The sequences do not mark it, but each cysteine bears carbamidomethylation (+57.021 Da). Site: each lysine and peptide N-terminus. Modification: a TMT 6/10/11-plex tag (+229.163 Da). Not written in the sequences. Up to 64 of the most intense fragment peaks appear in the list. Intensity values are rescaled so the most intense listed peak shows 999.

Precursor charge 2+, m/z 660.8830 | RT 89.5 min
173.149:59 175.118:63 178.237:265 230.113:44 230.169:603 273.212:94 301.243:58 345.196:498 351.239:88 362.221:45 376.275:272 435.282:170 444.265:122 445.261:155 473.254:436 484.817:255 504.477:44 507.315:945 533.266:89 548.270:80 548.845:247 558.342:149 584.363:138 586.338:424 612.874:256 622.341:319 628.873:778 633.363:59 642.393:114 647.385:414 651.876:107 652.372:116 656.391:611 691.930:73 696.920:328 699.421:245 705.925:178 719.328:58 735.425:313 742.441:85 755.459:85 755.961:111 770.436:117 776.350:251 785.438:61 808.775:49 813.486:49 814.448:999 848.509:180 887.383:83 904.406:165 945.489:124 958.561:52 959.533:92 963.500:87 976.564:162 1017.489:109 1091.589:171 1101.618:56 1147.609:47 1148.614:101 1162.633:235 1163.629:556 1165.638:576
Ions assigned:
ion	m/z
y1 +K	376.28
y2 +M	507.32
y3 +D	622.34
y4 +I	735.43
y5 +L	848.51
y6 +Q	976.56
b1 +D	345.20
b2 +Q	473.25
b3 +L	586.34
b4 +I	699.42
b5 +D	814.45
b6 +M	945.49
y6-H2O	958.56
y6-NH3	959.53
a2	445.26
a3	558.34
precursor-H2O 2+	651.88
precursor-NH3 2+	652.37
intact tag	230.17
Proposed sequence: DQLIDMK (prob. 99%)
Chemical formula: C52[13C]8H103N11[15N]2O17S; Theoretical neutral mass: 1319.7525 Da; Mass error: -0.8 ppm; Explained intensity: 44%; Cleavages seen: 6 of 6; Protein match: Fibrinogen alpha chain (FGA, A0ABI7Z0H7); Protein positions: 161-167; Measured neutral mass: 1319.751 Da; Order not shown by the fragments: none

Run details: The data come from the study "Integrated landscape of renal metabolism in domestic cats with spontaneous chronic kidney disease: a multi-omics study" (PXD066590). Sample species: Felis catus. The study profiles metabolic reprogramming in the kidneys of domestic cats with spontaneous chronic kidney disease, comparing healthy controls, early-stage (IRIS 1/2) and late-stage (IRIS 3/4) CKD. Renal cortex and medulla proteomes were measured with TMT 6-plex multiplexing, with pooled reference channels in every set, alongside serum metabolomics and tissue RNA-seq. Experimental condition: material: kidney cortex. Digestion of the proteins employed trypsin. The mass spectrometer used for acquisition was Orbitrap Fusion Lumos.